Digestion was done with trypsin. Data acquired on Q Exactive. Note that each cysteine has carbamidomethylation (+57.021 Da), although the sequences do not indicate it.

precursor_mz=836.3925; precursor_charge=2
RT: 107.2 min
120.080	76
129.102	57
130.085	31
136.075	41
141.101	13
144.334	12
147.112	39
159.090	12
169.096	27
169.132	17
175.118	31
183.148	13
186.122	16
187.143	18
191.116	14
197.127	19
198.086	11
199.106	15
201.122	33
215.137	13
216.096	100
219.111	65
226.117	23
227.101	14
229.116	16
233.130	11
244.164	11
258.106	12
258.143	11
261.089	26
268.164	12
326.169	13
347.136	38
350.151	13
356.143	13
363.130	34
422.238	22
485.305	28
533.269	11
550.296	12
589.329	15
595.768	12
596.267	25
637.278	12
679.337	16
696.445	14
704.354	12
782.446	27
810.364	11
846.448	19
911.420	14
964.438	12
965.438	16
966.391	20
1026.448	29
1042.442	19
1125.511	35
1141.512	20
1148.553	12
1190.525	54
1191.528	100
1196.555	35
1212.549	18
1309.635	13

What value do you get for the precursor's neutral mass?
Evaluating 2 × (m/z − 1.00728) gives 1670.770 Da.

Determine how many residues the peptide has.
14 residues.

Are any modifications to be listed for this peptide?
Yes, as follows: oxidation on M3.

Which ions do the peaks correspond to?
y1+ +K = 147.11 | y3+ +FQ = 422.24 | y4+ +Q = 550.30 | y5+ +E = 679.34 | y7+ +TM = 911.42 | y8+ +D = 1026.45 | y9+ +V = 1125.51 | y10+ +A = 1196.56 | y11+ +L = 1309.64 | b2+ +TN = 216.10 | b3+ +M[Oxidation] = 363.13 | y1-H2O+ = 129.10 | y1-NH3+ = 130.09 | y2-NH3+ = 258.14 | y4-NH3+ = 533.27 | b2-H2O+ = 198.09 | imm(F) = 120.08

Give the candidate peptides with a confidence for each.
  TNM[Oxidation]LAVDTMEQFQK | 99%

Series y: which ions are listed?
y1, y3, y4, y5, y7, y8, y9, y10 and y11.

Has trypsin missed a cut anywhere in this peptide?
No, none.

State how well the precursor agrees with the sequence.
m/z (calc) = 836.3895; error = +3.6 ppm.

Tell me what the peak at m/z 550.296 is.
m/z 550.296 is identified as y4+, representing the last 4 residues (QFQK), charge 1+.